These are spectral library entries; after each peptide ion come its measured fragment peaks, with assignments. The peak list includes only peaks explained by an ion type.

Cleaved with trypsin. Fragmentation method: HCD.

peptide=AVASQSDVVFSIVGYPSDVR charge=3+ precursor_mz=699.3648
- 120.081	638 <imm(F)>
- 136.076	521 <imm(Y)>
- 143.118	302 <a2>
- 171.113	266 <b2>
- 173.129	88 <internal SI-CO>
- 175.120	202 <y1>
- 201.124	65 <internal SI>
- 214.156	34 <a3>
- 216.099	44 <internal SQ>
- 217.099	86 <internal FS-H2O>
- 235.110	43 <internal FS>
- 242.150	96 <b3>
- 274.188	583 <y2>
- 287.157	67 <y5++>
- 300.120	45 <internal PSD>
- 329.184	38 <b4>
- 476.250	35 <y4>
- 556.270	86 <y5-NH3>
- 573.301	500 <y5>
- 659.301	104 <b7>
- 736.365	195 <y6>
- 740.359	64 <b8-H2O>
- 758.372	203 <b8>
- 776.367	39 <y7-NH3>
- 793.386	999 <y7>
- 839.434	43 <b9-H2O>
- 857.441	159 <b9>
- 892.454	508 <y8>
- 1004.503	35 <b10>
- 1005.537	71 <y9>
- 1073.532	82 <b11-H2O>
- 1239.639	75 <y11>
Estimated confidence: strong

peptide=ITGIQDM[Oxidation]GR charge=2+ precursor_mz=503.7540
- 129.115	182 <imm(R)>
- 175.120	272 <y1>
- 187.144	829 <a2>
- 197.129	541 <b2-H2O>
- 215.140	246 <b2>
- 254.151	388 <b3-H2O>
- 315.177	308 <y3-CH4SO>
- 379.179	177 <y3>
- 430.206	187 <y4-CH4SO>
- 494.207	223 <y4>
- 558.270	515 <y5-CH4SO>
- 622.263	640 <y5>
- 728.371	999 <y7-CH4SO>
- 735.348	147 <y6>
- 792.369	722 <y7>
- 829.422	758 <y8-CH4SO>
- 893.424	332 <y8>
Estimated confidence: very strong

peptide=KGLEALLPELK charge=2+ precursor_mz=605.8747
- 129.103	999 <y1-H2O>
- 130.087	323 <y1-NH3>
- 143.118	73 <internal GL-CO>
- 147.113	504 <y1>
- 169.098	58 <b2-NH3>
- 171.113	66 <internal GL>
- 186.124	71 <b2>
- 199.108	77 <internal PE-CO>
- 227.103	220 <internal PE>
- 242.188	64 <y2-H2O>
- 260.198	413 <y2>
- 299.209	60 <b3>
- 314.172	72 <internal LEA>
- 340.188	139 <internal LPE>
- 428.254	63 <b4>
- 486.294	559 <y4>
- 499.291	57 <b5>
- 584.378	53 <a6>
- 597.367	83 <precursor-NH3++>
- 599.380	126 <y5>
- 612.376	190 <b6>
- 697.466	74 <a7>
- 712.471	64 <y6>
- 725.460	433 <b7>
- 783.504	137 <y7>
- 912.543	105 <y8>
- 951.553	268 <b9>
- 1025.631	53 <y9>
- 1064.650	65 <b10>
- 1082.651	174 <y10>
Estimated confidence: very strong

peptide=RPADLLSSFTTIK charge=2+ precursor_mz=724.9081
- 120.081	999 <imm(F)>
- 129.103	908 <y1-H2O>
- 130.087	491 <y1-NH3>
- 147.113	926 <y1>
- 260.197	259 <y2>
- 361.247	102 <y3>
- 440.229	226 <b4>
- 586.313	180 <b11-H2O++>
- 666.398	173 <b6>
- 715.913	111 <precursor-H2O++>
- 716.409	154 <precursor-NH3++>
- 822.444	176 <b8-H2O>
- 840.463	361 <b8>
- 959.538	126 <a9>
- 987.524	261 <b9>
- 1070.558	148 <b10-H2O>
- 1088.583	142 <b10>
- 1161.634	192 <a11>
- 1171.618	298 <b11-H2O>
- 1172.606	160 <b11-NH3>
- 1189.623	375 <b11>
- 1274.717	243 <y12-H2O>
- 1302.700	122 <b12>
Estimated confidence: very strong

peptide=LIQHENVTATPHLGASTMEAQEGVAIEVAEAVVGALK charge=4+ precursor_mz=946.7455
- 129.103	228 <y1-H2O>
- 130.087	94 <y1-NH3>
- 147.113	196 <y1>
- 157.134	219 <internal AI-CO>
- 185.129	166 <internal AI>
- 200.103	243 <internal AQ>
- 228.135	114 <internal GVA>
- 243.135	169 <internal IE>
- 258.109	233 <internal QE>
- 260.198	122 <y2>
- 314.171	111 <internal AIE>
- 315.131	139 <internal QEG>
- 329.146	115 <internal EAQ>
- 331.235	159 <y3>
- 388.257	433 <y4>
- 487.325	331 <y5>
- 586.393	205 <y6>
- 621.337	137 <b5>
- 657.434	266 <y7>
- 671.355	93 <b12++>
- 677.674	205 <b19+++>
- 701.350	121 <b20+++>
- 735.378	91 <b6>
- 786.476	449 <y8>
- 787.054	224 <b22+++>
- 791.920	144 <b15++>
- 806.064	108 <b23+++>
- 826.430	97 <b16-H2O++>
- 834.450	209 <b7>
- 857.514	697 <y9>
- 876.959	353 <b17-H2O++>
- 885.965	398 <b17++>
- 951.484	529 <b18++>
- 956.582	541 <y10>
- 1016.007	999 <b19++>
- 1043.020	112 <b20-NH3++>
- 1051.529	615 <b20++>
- 1085.623	685 <y11>
- 1089.571	135 <b10-H2O>
- 1107.574	243 <b10>
- 1115.557	362 <b21++>
- 1180.080	113 <b22++>
- 1180.574	227 <b22++ M+1>
- 1198.712	422 <y12>
- 1200.072	99 <b23-NH3++>
- 1208.586	619 <b23++>
- 1258.117	233 <b24++>
- 1269.750	384 <y13>
- 1293.645	261 <b25++>
- 1425.829	119 <y15>
Estimated confidence: very strong

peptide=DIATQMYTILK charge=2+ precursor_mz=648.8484
- 129.103	486 <y1-H2O>
- 130.087	201 <y1-NH3>
- 136.076	732 <imm(Y)>
- 147.113	337 <y1>
- 201.124	999 <a2>
- 229.119	375 <b2>
- 260.198	121 <y2>
- 300.157	98 <b3>
- 474.328	69 <y4>
- 637.396	91 <y5>
- 768.436	99 <y6>
- 997.528	96 <y8>
Estimated confidence: very strong